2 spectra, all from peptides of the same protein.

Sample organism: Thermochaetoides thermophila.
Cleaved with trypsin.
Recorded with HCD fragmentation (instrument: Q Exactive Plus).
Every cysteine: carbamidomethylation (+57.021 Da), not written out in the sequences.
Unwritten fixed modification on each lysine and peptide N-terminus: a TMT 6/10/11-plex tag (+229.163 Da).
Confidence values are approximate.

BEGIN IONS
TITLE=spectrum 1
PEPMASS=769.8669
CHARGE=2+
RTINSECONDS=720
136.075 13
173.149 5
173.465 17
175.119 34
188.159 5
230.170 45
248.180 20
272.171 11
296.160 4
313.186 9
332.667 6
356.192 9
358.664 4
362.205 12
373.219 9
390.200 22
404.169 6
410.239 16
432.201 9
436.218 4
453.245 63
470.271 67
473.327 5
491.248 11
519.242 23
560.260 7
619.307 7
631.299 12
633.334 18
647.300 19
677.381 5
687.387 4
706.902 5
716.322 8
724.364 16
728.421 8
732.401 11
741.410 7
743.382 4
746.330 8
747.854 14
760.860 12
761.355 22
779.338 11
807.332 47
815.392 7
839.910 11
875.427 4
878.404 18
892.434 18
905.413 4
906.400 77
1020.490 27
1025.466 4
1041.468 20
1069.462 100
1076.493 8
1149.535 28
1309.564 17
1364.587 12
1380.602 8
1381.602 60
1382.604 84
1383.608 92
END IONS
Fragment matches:
  175.119 y1
  373.219 y3
  470.271 y4
  633.334 y5
  732.401 y6
  892.434 y7
  1020.490 y8
  1149.535 y9
  390.200 b1
  519.242 b2
  647.300 b3
  807.332 b4
  906.400 b5
  1069.462 b6
  356.192 y3-NH3
  453.245 y4-NH3
  362.205 a1
  491.248 a2
  619.307 a3
  779.338 a4
  878.404 a5
  1041.468 a6
  760.860 precursor-H2O++
  761.355 precursor-NH3++
  296.160 internal PPT
  136.075 imm(Y)
  230.170 intact tag
Plausible peptides:
1) CEQCVYPPTR (very high, 99%)

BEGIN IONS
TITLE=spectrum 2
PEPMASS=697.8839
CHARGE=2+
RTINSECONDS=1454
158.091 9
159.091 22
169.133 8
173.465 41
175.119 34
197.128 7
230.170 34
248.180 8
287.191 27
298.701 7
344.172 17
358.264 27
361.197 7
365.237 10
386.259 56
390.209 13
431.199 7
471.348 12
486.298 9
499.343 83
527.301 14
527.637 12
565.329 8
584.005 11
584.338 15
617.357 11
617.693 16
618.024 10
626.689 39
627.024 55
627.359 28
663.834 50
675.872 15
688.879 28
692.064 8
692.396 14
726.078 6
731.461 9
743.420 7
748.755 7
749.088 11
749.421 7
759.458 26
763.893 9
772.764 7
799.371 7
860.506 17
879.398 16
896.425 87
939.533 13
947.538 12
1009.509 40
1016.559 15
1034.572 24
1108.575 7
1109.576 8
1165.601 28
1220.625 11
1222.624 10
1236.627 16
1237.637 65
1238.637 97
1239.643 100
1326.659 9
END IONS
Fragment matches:
  175.119 y1
  361.197 y2
  799.371 y6
  896.425 y7
  1009.509 y8
  1108.575 y9
  287.191 b1
  386.259 b2
  499.343 b3
  759.458 b5
  860.506 b6
  947.538 b7
  1034.572 b8
  158.091 y1-NH3
  344.172 y2-NH3
  431.199 y3-NH3
  879.398 y7-NH3
  1016.559 b8-H2O
  358.264 a2
  471.348 a3
  731.461 a5
  688.879 precursor-H2O++
  159.091 imm(W)
  230.170 intact tag
  1109.576 y9 iso1
Plausible peptides:
1) GVLPYTSSWR (very high, 99%)

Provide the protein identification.
trimethyllysine dioxygenase (CTHT_0067480, G0SGT3, Chaetomium thermophilum).

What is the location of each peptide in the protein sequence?
CEQCVYPPTR (125-134), GVLPYTSSWR (388-397).

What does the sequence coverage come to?
4%, that is 20 of 480 residues.